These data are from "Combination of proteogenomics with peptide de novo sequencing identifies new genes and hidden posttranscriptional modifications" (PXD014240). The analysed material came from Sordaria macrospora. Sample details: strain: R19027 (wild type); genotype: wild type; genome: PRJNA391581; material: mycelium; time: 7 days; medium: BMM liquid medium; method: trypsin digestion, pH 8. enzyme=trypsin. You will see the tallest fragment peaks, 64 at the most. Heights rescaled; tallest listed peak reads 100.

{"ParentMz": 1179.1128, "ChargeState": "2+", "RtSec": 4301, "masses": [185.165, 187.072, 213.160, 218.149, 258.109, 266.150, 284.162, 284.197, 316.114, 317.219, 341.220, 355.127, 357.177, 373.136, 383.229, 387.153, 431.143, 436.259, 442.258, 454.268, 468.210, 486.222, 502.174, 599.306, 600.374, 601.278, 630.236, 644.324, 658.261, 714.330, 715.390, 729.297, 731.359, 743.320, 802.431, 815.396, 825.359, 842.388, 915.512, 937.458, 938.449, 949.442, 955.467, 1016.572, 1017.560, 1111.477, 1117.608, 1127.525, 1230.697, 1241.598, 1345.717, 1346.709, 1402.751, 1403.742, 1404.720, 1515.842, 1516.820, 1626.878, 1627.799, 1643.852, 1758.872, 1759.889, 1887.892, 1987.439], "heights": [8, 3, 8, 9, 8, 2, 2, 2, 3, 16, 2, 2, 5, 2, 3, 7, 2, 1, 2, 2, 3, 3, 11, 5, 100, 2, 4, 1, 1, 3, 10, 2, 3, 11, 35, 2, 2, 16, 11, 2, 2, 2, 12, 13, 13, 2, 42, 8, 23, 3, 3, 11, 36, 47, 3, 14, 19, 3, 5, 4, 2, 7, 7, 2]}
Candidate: IVAGEEDQLGDITTLSDPSVVAK (prob. 0.99)
Calculated monoisotopic mass: 2356.2010 Da
Explained intensity: 79%
Bond coverage: 17 of 22
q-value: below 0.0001
Protein: Acetyl-coenzyme A synthetase (SMACR_04207, A0A8S8ZCQ0)
Protein's organism: Sordaria macrospora
Measured neutral mass: 2356.211 Da
Assigned peaks: a2 at 185.165; int(GE) at 187.072; b2 at 213.160; y2 at 218.149; int(AGE) at 258.109; int(PSV-18) at 266.150; int(PSV) at 284.162; b3 at 284.197; int(GEE) at 316.114; y3 at 317.219; b4 at 341.220; int(EDQ-18) at 355.127; int(DQL) at 357.177; int(EDQ) at 373.136; int(PSVV) at 383.229; int(AGEE) at 387.153; int(GEED) at 431.143; int(PSVVA) at 454.268; int(EDQL) at 486.222; b6 at 599.306; y6 at 600.374; b7 at 714.330; y7 at 715.390; y8 at 802.431; b8-17 at 825.359; b8 at 842.388; y9 at 915.512; b9-18 at 937.458; b9-17 at 938.449; b9 at 955.467; y10 at 1016.572; y11 at 1117.608; b11 at 1127.525; y12 at 1230.697; y13 at 1345.717; y14 at 1402.751; y14 M+1 at 1403.742; y15 at 1515.842; y16-17 at 1626.878